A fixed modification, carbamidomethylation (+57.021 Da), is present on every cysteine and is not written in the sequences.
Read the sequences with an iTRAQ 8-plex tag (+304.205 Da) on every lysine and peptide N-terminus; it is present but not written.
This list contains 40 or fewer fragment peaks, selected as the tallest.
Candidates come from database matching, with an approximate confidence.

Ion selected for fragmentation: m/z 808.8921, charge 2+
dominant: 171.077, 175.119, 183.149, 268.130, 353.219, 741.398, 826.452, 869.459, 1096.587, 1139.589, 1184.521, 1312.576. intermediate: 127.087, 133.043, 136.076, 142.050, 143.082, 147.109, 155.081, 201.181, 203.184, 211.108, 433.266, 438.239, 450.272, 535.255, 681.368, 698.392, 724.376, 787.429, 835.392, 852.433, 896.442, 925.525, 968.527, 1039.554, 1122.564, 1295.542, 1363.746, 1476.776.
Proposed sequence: QGYENLCCLR - 0.90
Modified residues: only the fixed ones
Formula: C60[13C]7H109N20[15N]O21S2
Calculated monoisotopic mass: 1615.7754 Da
Matched intensity: 14%
Bonds covered: 4 of 9
Peaks accounted for: 133.04 (immonium C(cam)); 136.08 (immonium Y); 175.12 (y1); 835.39 (y6); 896.44 (b5); 1184.52 (y9)

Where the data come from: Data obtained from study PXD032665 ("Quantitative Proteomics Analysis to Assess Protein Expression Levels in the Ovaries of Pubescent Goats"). The sample was obtained from Capra hircus. Cleaved with trypsin. The instrument was Q Exactive HF.